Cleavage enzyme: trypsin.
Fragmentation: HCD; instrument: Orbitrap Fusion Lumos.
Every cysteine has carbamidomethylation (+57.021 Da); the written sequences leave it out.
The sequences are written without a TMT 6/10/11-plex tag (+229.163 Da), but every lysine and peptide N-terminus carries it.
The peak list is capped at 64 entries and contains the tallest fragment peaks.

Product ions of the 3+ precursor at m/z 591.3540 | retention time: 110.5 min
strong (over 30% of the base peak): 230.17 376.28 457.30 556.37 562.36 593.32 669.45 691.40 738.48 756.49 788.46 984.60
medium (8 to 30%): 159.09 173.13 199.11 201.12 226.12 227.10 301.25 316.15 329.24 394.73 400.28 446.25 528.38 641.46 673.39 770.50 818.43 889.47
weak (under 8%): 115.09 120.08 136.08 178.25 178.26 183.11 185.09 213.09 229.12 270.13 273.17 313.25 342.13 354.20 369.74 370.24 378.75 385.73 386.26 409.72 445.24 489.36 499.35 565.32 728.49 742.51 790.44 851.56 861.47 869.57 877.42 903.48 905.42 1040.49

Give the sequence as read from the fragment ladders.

A precursor at m/z 591.3540 with charge 3+ means a neutral mass of 1771.040 Da.

y ladder as read from the C-terminus, with water plus a proton (19.018) as the base:
y1 376.28: +357.26 = K(+229.16)
y2 562.36: +186.08 = W
y3 691.40: +129.04 = E
y4 788.46: +97.06 = P
y5 903.48: +115.02 = D
Final y -> MH+: 868.57 = a gap of unknown composition

The b series is read from the N-terminus and starts from a proton (1.007):
b1 329.24: +328.23 = V with the terminal +229.16
b2 400.28: +71.04 = A
b3 457.30: +57.02 = G
b4 556.37: +99.07 = V
b5 669.45: +113.08 = L/I
b6 756.49: +87.04 = S
b7 869.57: +113.08 = L/I
b8 984.60: +115.03 = D

The matched peptide reads VAGVLSLDPEWK and has a calculated mass of 1771.029 Da. These steps cannot tell L from I.

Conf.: 99%
Interpreted peaks: 376.28 y1, 562.36 y2, 691.40 y3, 788.46 y4, 394.73 y4++, 903.48 y5, 329.24 b1, 400.28 b2, 457.30 b3, 556.37 b4, 669.45 b5, 756.49 b6, 869.57 b7, 984.60 b8, 273.17 y2-NH3++, 673.39 y3-H2O, 385.73 y4-H2O++, 738.48 b6-H2O, 851.56 b7-H2O, 301.25 a1, 528.38 a4, 641.46 a5, 728.49 a6, 173.13 internal LS-CO, 183.11 internal LS-H2O, 185.09 internal DP-CO, 199.11 internal PE-CO, 201.12 internal LS, 213.09 internal DP, 227.10 internal PE, 229.12 internal LD, 316.15 internal SLD, 342.13 internal DPE, 159.09 Imm-W, 230.17 whole tag